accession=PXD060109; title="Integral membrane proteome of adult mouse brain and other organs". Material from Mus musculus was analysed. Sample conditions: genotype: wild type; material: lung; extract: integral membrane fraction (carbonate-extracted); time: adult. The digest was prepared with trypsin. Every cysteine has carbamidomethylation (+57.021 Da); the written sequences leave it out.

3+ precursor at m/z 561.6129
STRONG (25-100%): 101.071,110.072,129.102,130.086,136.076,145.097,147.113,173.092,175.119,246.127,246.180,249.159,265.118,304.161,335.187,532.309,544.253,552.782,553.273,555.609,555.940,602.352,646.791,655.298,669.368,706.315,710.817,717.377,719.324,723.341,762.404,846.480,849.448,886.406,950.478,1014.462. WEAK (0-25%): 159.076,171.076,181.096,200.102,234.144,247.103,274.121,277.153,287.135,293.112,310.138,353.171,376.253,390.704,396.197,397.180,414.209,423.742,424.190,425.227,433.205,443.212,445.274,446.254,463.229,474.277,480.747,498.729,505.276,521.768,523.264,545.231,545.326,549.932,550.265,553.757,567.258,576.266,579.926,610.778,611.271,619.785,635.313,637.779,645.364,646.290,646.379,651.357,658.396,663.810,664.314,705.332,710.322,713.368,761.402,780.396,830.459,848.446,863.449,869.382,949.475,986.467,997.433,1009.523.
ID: QERPPDYQHSAQVK (firm)
PTMs: none | Formula: C72H111N23O24 | Monoisotopic mass: 1681.8172 Da | Precursor error: -0.2 ppm | Share of listed intensity explained: 56% | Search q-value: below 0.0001 | Taxon: Mus musculus
Peak identities:
mz,ion
101.071,a1
110.072,H immonium
129.102,y1-H2O
130.086,y1-NH3
136.076,Y immonium
147.113,y1
159.076,int. SA
200.102,int. AQ
246.180,y2
287.135,int. SAQ
310.138,int. PPD
335.187,y6 2+
353.171,b6-H2O 2+
390.704,y7-NH3 2+
396.197,b3-H2O
397.180,b3-NH3
414.209,b3
424.190,int. QHSA
445.274,y4
480.747,y8 2+
498.729,b8-H2O 2+
532.309,y5
555.609,precursor-H2O 3+
555.940,precursor-NH3 3+
567.258,b9-H2O 2+
576.266,b9 2+
610.778,b10-H2O 2+
611.271,b10-NH3 2+
619.785,b10 2+
635.313,y11 2+
646.290,b11-H2O 2+
646.791,b11-NH3 2+
651.357,y6-H2O
655.298,b11 2+
669.368,y6
705.332,b6-H2O
706.315,b6-NH3
710.322,b12-H2O 2+
710.817,b12-NH3 2+
713.368,y12 2+
719.324,b12 2+
723.341,b6
780.396,y7-NH3
869.382,b7-NH3
886.406,b7
986.467,a8
997.433,b8-NH3
1014.462,b8